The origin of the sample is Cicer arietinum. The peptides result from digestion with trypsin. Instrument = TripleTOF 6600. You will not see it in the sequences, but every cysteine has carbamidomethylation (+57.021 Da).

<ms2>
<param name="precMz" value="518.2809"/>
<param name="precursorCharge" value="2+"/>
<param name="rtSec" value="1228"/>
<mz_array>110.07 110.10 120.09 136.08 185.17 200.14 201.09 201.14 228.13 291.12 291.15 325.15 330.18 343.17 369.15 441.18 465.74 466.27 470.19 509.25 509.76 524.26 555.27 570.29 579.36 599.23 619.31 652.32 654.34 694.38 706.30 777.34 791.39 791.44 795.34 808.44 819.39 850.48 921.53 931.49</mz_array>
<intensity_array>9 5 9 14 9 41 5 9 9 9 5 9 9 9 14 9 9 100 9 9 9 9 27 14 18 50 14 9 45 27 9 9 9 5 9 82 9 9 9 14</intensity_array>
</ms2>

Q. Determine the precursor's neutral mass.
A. The m/z less the proton mass (1.00728), all multiplied by 2, is 1034.547 Da.

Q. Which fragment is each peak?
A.
466.27 → y4
579.36 → y5
694.38 → y6
808.44 → y7
921.53 → y8
570.29 → b5
791.39 → y7-17
325.15 → b3-17
200.14 → a2
509.76 → precursor-17^2

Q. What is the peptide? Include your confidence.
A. NINDLPPPR
ID confidence: almost certain, 99%
Next best: none in contention

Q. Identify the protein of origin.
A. FACT complex subunit (LOC101489759, A0A1S2YD50), residues 542 to 550.

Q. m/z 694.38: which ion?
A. m/z 694.38 is labelled y6, which refers to the last 6 residues (DLPPPR), charge 1+.

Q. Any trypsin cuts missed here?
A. Zero.

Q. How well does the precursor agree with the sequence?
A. That is an error of -3.5 ppm, since the calculated m/z is 518.2827.